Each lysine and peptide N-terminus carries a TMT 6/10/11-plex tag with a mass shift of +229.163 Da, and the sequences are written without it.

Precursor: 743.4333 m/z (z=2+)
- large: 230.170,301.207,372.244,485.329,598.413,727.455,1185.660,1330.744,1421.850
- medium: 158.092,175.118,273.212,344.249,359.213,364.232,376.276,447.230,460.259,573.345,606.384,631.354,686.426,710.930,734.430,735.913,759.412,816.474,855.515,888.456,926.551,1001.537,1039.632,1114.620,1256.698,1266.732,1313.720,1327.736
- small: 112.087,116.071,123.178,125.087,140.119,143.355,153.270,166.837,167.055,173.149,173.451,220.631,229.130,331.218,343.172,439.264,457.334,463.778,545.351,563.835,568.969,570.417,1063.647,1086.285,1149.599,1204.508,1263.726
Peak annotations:
  175.118 y1 +R
  447.230 y4 +SNA
  631.354 y6 +AL
  759.412 y7 +Q
  888.456 y8 +E
  1001.537 y9 +L
  1114.620 y10 +L
  1185.660 y11 +A
  301.207 b1 +A
  372.244 b2 +A
  485.329 b3 +L
  598.413 b4 +L
  727.455 b5 +E
  855.515 b6 +Q
  926.551 b7 +A
  1039.632 b8 +L
  158.092 y1-NH3
  229.130 y2-NH3
  343.172 y3-NH3
  273.212 a1
  344.249 a2
  457.334 a3
  570.417 a4
  734.430 precursor-H2O²⁺
  112.087 Imm-R-NH3
  230.170 intact tag
Peptide candidates:
  AALLEQALSNAR: 99%
Elemental formula: C61[13C]4H113N18[15N]O20
Mass error: +0.4 ppm
Matched intensity: 59%
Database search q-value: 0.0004
Observed mass: 1484.852 Da

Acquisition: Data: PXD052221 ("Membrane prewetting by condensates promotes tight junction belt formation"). The material is from Canis lupus familiaris. The peptides come from proteins digested with trypsin. Note that the instrument was Orbitrap Fusion Lumos.